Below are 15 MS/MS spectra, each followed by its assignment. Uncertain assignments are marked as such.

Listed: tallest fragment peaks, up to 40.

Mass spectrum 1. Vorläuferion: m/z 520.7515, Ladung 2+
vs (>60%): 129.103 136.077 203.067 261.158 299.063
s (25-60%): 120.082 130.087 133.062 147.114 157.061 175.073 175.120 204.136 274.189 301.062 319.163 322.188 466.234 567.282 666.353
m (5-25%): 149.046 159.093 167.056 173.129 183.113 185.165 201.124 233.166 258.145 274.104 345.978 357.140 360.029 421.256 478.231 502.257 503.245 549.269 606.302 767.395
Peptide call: SDATVTFN[Deamidated]GK
Confidence: firm
Fragment assignments:
203.067  b2
129.103  y1-18
319.163  y3
567.282  y5
204.136  y2
120.082  Imm-F
147.114  y1
466.234  y4
666.353  y6
175.073  a2
130.087  y1-17
767.395  y7
357.140  b4-18
549.269  y5-18
274.104  b3

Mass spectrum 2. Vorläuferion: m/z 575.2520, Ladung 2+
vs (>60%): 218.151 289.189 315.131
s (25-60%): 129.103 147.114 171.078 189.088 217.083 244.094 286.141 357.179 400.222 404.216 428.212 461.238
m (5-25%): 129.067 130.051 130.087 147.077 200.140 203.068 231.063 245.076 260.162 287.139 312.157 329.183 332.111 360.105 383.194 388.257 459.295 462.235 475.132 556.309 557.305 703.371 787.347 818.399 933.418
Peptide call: TDDDEDAKLQ
Confidence: firm
Fragment assignments:
217.083  b2
189.088  a2
147.077  y1
459.295  y4
556.309  y5-18
818.399  y7
703.371  y6
388.257  y3
129.067  y1-18
260.162  y2
130.051  y1-17
332.111  b3
933.418  y8

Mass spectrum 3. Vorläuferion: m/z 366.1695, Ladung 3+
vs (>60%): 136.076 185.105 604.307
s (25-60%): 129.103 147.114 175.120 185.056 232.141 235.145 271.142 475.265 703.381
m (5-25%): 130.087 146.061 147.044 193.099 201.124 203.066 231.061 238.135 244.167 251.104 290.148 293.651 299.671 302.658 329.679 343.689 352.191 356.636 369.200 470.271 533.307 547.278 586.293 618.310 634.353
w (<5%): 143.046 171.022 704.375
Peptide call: DDYVEK[Carbamidomethyl]DR
Confidence: fair
Fragment assignments:
136.076  Imm-Y
604.307  y4
175.120  y1
703.381  y5
475.265  y3
203.066  a2
352.191  y5^2
293.651  y4-18^2
290.148  y2
586.293  y4-18
302.658  y4^2
231.061  b2
238.135  y3^2

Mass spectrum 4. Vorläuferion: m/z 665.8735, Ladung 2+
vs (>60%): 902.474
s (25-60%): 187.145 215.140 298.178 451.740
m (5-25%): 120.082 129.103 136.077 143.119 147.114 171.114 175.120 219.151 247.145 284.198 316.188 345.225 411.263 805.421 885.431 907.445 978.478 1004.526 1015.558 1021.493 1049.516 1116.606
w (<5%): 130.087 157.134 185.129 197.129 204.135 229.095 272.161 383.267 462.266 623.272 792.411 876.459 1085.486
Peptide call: TITLPGGQTSTVR
Confidence: firm
Fragment assignments:
902.474  y9
187.145  a2
298.178  b3-18
215.140  b2
451.740  y9^2
316.188  b3
1116.606  y11
805.421  y8
175.120  y1
411.263  b4-18
1015.558  y10
197.129  b2-18
462.266  y4

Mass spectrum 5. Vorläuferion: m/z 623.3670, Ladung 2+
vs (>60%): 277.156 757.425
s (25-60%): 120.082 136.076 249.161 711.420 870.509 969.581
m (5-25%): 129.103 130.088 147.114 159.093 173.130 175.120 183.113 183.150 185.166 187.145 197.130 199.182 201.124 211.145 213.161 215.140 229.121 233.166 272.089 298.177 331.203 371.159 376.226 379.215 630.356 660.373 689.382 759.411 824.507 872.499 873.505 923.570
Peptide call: YLVLPS[Formyl]LISGR
Confidence: tentative
Alternatives: YLVLPSLIS[Formyl]GR, tentative
These differ only in where the modification sits.
Fragment assignments for the first candidate:
757.425  y7
277.156  b2
249.161  a2
136.076  Imm-Y
969.581  y9
870.509  y8
376.226  b3
201.124  int IS
175.120  y1
185.166  int LV-28
379.215  y7^2
183.150  int LP-28
660.373  y6
229.121  int S[Formyl]L
213.161  int LV
173.130  int IS-28
211.145  int LP
183.113  int IS-18

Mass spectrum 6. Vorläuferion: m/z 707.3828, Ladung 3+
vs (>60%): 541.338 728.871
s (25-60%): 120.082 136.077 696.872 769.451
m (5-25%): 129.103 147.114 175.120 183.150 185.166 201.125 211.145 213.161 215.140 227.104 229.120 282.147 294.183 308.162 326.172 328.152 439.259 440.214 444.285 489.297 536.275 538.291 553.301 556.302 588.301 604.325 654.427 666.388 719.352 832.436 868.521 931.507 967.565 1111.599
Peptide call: ELPETPLLDDGAVDIPPVTK via the M+1 peak
Confidence: good
Fragment assignments:
541.338  y5
769.451  y7
215.140  a2
654.427  y6
439.259  int PLLD
328.152  int PET
326.172  int DIP
129.103  y1-18
868.521  y8
538.291  int PETPL
294.183  int PPV
444.285  y4
1111.599  y11
556.302  y11^2
147.114  y1

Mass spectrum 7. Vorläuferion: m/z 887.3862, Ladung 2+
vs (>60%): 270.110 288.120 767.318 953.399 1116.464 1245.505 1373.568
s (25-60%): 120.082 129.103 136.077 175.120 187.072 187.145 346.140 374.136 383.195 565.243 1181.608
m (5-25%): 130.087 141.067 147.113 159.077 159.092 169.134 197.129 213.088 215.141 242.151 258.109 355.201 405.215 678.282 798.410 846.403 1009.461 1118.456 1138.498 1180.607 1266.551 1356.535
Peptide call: GETLQEYWW[Oxidation]C[Carbamidomethyl]TER
Confidence: fair
Fragment assignments:
953.399  y6
1245.505  y8
1116.464  y7
288.120  b3
1373.568  y9
767.318  y5
270.110  b3-18
187.072  b2
565.243  y4
175.120  y1
187.145  int TL-28
383.195  b4-18
136.077  Imm-Y
1356.535  y9-17
159.092  Imm-W
215.141  int TL
258.109  int QE
405.215  y3
242.151  int LQ
159.077  a2
197.129  int TL-18
678.282  y9-18^2

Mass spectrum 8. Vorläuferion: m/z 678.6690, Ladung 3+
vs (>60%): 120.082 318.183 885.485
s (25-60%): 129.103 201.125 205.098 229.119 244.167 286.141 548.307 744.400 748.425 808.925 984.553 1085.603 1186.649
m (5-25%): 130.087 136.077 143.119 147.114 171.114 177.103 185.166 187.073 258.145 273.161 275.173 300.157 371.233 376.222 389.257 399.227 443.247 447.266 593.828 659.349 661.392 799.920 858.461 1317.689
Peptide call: DLIAAGAAGC[Carbamidomethyl]FLEDQAWPK via the M+1 peak
Confidence: speculative
Fragment assignments:
120.082  Imm-F
229.119  b2
201.125  a2
244.167  y2
129.103  y1-18
147.114  y1
130.087  y1-17

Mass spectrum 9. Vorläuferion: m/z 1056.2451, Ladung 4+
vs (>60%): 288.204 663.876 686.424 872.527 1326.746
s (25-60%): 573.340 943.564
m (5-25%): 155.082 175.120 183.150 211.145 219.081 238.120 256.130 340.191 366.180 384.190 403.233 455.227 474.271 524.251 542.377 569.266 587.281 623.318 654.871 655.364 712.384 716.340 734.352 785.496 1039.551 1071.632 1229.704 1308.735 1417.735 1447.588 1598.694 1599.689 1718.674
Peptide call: no peptide assigned

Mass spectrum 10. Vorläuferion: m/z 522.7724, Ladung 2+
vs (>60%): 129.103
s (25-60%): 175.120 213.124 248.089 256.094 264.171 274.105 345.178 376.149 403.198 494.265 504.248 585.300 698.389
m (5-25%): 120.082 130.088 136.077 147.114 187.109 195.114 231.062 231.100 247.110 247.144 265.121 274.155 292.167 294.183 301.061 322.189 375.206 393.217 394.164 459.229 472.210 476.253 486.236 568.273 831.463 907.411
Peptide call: KAEQQLVND
Confidence: fair
Fragment assignments:
585.300  b5
698.389  b6
248.089  y2
231.062  y2-17
568.273  b5-17

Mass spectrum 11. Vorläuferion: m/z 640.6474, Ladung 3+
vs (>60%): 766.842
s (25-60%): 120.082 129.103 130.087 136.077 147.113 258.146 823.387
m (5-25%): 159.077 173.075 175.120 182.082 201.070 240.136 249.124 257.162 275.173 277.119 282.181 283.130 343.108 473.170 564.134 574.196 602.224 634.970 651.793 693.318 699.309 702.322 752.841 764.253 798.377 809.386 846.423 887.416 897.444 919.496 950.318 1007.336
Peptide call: M[Oxidation]VED[Dehydrated]EFRNPSVTEIQK
Confidence: speculative
Alternatives: M[Oxidation]VE[Dehydrated]DEFRNPSVTEIQK, speculative
These differ only in where the modification sits.
Fragment assignments for the first candidate:
766.842  b13^2
129.103  y1-18
120.082  Imm-F
147.113  y1
130.087  y1-17
258.146  y2-17
823.387  b14^2
275.173  y2
887.416  b15^2
277.119  int EF
249.124  int EF-28
257.162  y2-18
702.322  b12^2
693.318  b12-18^2
473.170  b4
634.970  parent-17^3
651.793  b11^2
602.224  b5

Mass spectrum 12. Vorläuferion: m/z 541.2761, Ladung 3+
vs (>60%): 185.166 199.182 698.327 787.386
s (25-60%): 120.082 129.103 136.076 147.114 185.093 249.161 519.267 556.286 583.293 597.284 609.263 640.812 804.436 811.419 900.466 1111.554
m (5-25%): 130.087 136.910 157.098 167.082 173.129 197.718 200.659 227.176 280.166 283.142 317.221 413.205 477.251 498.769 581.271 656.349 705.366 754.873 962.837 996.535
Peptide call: LLDN[Deamidated]GAHIYFC[Carbamidomethyl]GLK
Confidence: firm
Fragment assignments:
199.182  a2
698.327  y12^2
787.386  y6
136.076  Imm-Y
129.103  y1-18
900.466  y7
519.267  y8^2
640.812  y11^2
583.293  y10^2
147.114  y1
120.082  Imm-F
130.087  y1-17
227.176  b2
754.873  y13^2
477.251  y4
317.221  y3

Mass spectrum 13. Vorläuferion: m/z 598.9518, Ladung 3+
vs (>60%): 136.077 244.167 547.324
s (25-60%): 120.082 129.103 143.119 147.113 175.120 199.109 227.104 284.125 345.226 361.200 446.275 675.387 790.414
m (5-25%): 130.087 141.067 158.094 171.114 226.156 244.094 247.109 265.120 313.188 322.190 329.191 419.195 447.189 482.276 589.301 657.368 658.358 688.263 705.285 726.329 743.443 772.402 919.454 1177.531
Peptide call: GLPEGYSGNEDQTTGIR via the M+1 peak
Confidence: firm
Fragment assignments:
547.324  y5
136.077  Imm-Y
446.275  y4
175.120  y1
143.119  a2
345.226  y3
675.387  y6
790.414  y7
227.104  int PE
284.125  int PEG
199.109  int PE-28
658.358  y6-17
447.189  int PEGY
244.094  int NE
171.114  b2
657.368  y6-18
919.454  y8
772.402  y7-18
329.191  y6-18^2
158.094  y1-17

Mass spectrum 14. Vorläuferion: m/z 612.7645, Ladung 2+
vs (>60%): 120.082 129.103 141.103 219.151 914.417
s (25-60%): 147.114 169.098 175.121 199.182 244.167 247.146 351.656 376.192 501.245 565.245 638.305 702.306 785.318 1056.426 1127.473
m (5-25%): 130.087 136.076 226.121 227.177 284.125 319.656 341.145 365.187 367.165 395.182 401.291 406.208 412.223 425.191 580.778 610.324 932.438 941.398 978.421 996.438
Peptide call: PADGVC[Carbamidomethyl]GC[Carbamidomethyl]FNK
Confidence: firm
Fragment assignments:
129.103  y1-18
120.082  Imm-F
141.103  a2
785.318  y6
1056.426  y9
147.114  y1
1127.473  y10
169.098  b2
941.398  y8
341.145  b4
284.125  b3
130.087  y1-17

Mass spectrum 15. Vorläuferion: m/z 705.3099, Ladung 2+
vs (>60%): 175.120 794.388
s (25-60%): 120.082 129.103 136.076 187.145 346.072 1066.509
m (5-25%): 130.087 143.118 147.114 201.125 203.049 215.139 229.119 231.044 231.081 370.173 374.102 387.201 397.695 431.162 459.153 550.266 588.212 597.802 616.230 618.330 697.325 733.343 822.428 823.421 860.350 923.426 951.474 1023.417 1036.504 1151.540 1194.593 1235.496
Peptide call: M[Oxidation]E[Dehydrated]DLEPFYPDR
Confidence: good
Fragment assignments:
794.388  y6
175.120  y1
120.082  Imm-F
136.076  Imm-Y
387.201  y3
370.173  y3-17
616.230  b5
374.102  b3
1235.496  b10
1151.540  y9
860.350  b7
231.081  a2
201.125  int DL-28
923.426  y7
1023.417  b8
697.325  y5
550.266  y4
1036.504  y8
397.695  y6^2
229.119  int DL

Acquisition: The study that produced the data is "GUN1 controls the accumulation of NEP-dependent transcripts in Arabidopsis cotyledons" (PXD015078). This one is from Arabidopsis thaliana. The proteins underwent trypsin digestion. The mass spectrometer used for acquisition was Q Exactive.